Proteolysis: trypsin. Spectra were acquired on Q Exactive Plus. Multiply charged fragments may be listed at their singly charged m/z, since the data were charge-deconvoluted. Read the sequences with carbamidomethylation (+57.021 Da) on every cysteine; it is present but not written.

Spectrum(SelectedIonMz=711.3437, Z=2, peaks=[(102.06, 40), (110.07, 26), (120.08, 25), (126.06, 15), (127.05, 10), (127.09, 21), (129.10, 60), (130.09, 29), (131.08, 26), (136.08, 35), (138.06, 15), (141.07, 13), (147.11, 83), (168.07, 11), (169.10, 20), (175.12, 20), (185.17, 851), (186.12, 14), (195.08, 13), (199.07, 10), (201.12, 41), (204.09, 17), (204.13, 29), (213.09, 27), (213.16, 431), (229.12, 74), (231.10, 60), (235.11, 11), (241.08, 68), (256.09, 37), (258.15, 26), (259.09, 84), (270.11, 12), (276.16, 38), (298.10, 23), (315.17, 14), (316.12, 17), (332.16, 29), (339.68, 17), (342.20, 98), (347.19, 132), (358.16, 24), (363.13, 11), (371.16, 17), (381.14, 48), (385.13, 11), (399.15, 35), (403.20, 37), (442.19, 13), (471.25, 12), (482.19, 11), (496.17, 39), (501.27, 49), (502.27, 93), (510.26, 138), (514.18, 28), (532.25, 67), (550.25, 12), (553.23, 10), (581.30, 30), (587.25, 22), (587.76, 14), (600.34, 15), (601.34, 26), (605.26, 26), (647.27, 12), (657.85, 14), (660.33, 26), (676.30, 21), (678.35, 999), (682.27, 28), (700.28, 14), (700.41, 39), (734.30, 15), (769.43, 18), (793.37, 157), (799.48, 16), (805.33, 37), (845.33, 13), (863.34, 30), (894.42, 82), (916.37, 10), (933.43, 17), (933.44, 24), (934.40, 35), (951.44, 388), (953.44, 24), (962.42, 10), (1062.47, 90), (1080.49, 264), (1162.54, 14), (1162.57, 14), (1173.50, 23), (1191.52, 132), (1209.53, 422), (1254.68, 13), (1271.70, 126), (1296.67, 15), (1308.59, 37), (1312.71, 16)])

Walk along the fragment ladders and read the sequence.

The neutral mass of the precursor (m/z 711.3437, 2+) is 1420.673 Da.

The y ladder begins at 19.018 (water plus a proton) and is read from the C-terminus:
y1 147.11: +128.09 = K
y2 276.16: +129.05 = E
y3 347.19: +71.03 = A
y4 510.26: +163.07 = Y
y5 581.30: +71.04 = A
y6 678.35: +97.05 = P
y7 793.37: +115.02 = D
y8 894.42: +101.05 = T
y9 951.44: +57.02 = G
y10 1080.49: +129.05 = E
y11 1209.53: +129.04 = E
y12 1308.59: +99.06 = V
From the end of the y ladder to the whole peptide (MH+): 113.09 = L/I

b-ion series, N-terminus onward, starting at 1.007 (a proton):
b2 213.16: +212.15 = a gap, perhaps L/I + V
b3 342.20: +129.04 = E
b4 471.25: +129.05 = E

Spectrum assigned to LVEEGTDPAYAEK (calc. 1420.672 Da). Note that the steps do not separate L from I.

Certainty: 99%
Fragment assignments: imm E 102.06; y_1-18 129.10; y_1-17 130.09; imm Y 136.08; y_1 147.11; PA internal 169.10; a_2 185.17; VE-28 internal 201.12; DP internal 213.09; b_2 213.16; VE internal 229.12; EE-28 internal 231.10; AY internal 235.11; EE-18 internal 241.08; y_2-18 258.15; EE internal 259.09; y_2 276.16; EEG-18 internal 298.10; EEG internal 316.12; PAY internal 332.16; y_6^2 339.68; b_3 342.20; y_3 347.19; VEE internal 358.16; PAYA internal 403.20; b_4 471.25; y_4 510.26; y_5 581.30; y_6-18 660.33; y_6 678.35; y_7 793.37; y_8 894.42; y_9-18 933.43; y_9 951.44; y_10-18 1062.47; y_10 1080.49; y_11-18 1191.52; y_11 1209.53; y_12 1308.59